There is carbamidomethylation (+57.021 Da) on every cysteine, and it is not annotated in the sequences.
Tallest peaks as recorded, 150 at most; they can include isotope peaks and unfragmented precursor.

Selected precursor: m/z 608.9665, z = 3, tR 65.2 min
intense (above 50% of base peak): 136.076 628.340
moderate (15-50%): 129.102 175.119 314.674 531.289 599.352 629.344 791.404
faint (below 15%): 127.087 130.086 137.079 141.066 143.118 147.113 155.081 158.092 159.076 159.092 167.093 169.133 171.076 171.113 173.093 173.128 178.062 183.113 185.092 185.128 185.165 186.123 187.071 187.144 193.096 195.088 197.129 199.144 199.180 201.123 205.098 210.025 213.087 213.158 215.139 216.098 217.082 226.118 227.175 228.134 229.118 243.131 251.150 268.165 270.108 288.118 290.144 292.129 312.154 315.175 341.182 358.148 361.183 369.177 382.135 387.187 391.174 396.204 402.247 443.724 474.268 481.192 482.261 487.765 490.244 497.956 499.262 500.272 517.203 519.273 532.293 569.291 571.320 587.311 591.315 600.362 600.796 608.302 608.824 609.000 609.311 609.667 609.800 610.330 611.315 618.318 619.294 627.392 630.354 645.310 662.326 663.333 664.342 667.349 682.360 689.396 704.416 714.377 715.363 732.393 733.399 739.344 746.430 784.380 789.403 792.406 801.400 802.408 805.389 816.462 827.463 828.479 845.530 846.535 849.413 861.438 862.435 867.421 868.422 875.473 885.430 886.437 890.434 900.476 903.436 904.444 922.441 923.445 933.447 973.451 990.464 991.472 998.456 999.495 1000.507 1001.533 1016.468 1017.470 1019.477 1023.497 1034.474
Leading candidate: AN(+0.98)TVLSGGTTMYPGIADR (prob. 99%)
Modified residues: deamidation on N2; Precursor mass error: +2.9 ppm; Matched intensity: 56%; Stretches of unproven order: A1-N2, G7-T9
Peak assignments: y6 = 628.340; imm(Y) = 136.076; y6^2+ = 314.674; y6 isotope = 629.344; y5 = 531.289; y1 = 175.119; y7 = 791.404; int TV = 201.123; b10-H2O = 885.430; y6^2+ isotope = 315.175; int TV-CO = 173.128; y3 = 361.183; int PG = 155.081; y8 = 922.441; y7 isotope = 792.406; b3-H2O = 270.108; y5 isotope = 532.293; b10-H2O isotope = 886.437; b3 = 288.118; y4 = 474.268; b11-H2O = 1016.468; b4-H2O = 369.177; b5 = 500.272; int GI-CO = 143.118; y8 isotope = 923.445; int VL-CO = 185.165; b2 = 187.071; y9 = 1023.497; imm(Y) isotope = 137.079; b4 = 387.187; a2 = 159.076; y6-NH3 = 611.315; int IA = 185.128; b10 = 903.436; b9-H2O = 784.380; int N(+0.98)T = 217.082; int VL = 213.158; int PGI = 268.165; int GI = 171.113; y1-NH3 = 158.092; y7^2+ = 396.204; b6-H2O = 569.291; int TV-H2O = 183.113; b11 = 1034.474; int PG-CO = 127.087; b11-H2O isotope = 1017.470; int GGT = 216.098; b6 = 587.311; b10 isotope = 904.444; y2 = 290.144; b5-H2O = 482.261

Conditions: The sample originates from Homo sapiens. Sample conditions: material: lung tissue; clinical group: adjacent non-malignant lung tissue; method: nanoLC-MS/MS, Q Exactive Plus, data-dependent, label-free. Fragmentation method: HCD.